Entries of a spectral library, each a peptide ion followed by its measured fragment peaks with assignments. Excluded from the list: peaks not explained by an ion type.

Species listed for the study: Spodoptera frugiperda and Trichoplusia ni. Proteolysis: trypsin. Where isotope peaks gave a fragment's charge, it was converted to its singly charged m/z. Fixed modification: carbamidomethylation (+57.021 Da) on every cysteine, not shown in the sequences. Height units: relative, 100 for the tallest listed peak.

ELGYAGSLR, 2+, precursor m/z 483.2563
129.0661 6 int(AG)
136.0759 100 imm. Y
158.0924 5 y1-17
173.1286 2 int(SL-28)
175.1191 29 y1
193.0973 33 int(GY-28)
201.1235 3 int(SL)
207.1127 3 int(YA-28)
215.1392 60 a2
216.0987 3 int(AGS)
221.0919 6 int(GY)
225.1234 23 b2-18
235.1074 3 int(YA)
243.1337 5 b2
271.1759 7 y2-17
282.1441 2 b3-18
288.2031 4 y2
292.1292 2 int(GYA)
300.1552 2 b3
375.2356 4 y3
415.2302 5 y4-17
432.2568 48 y4
485.2828 2 y5-18
486.2679 5 y5-17
503.2941 76 y5
666.3569 13 y6
706.3546 3 y7-17
723.3785 66 y7
836.4650 2 y8
Match confidence: 0.99